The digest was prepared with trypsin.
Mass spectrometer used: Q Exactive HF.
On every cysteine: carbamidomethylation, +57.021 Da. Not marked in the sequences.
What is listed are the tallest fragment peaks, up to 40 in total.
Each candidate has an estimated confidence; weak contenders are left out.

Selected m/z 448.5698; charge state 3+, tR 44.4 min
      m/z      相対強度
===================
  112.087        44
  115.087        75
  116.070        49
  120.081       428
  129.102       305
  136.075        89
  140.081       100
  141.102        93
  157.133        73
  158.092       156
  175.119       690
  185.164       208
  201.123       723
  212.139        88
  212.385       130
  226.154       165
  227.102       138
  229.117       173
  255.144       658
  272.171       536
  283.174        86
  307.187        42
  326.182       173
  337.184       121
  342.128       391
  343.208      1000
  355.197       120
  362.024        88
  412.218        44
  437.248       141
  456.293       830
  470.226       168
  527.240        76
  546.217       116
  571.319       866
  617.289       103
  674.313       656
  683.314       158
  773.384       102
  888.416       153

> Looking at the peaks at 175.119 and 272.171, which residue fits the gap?
gap=97.052; residue=proline (P); residue mass=97.053

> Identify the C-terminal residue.
R, arginine.

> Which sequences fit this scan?
- KPEDFGVDIAPR, very strong

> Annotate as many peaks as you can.
y3 343.208; y5 571.319; y4 456.293; internal DI-CO 201.123; y1 175.119; y2-NH3 255.144; b6 674.313; y2 272.171; F immonium 120.081; internal PED 342.128; internal DI 229.117; y3-NH3 326.182; b4 470.226; b2 226.154; y1-NH3 158.092; b8 888.416; b4-NH3++ 227.102; b3-H2O 337.184; b3 355.197; internal PEDFG 546.217; b5 617.289; b7 773.384; R-NH3 immonium 112.087

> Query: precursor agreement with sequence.
That is an error of -0.4 ppm, since the calculated m/z is 448.5700.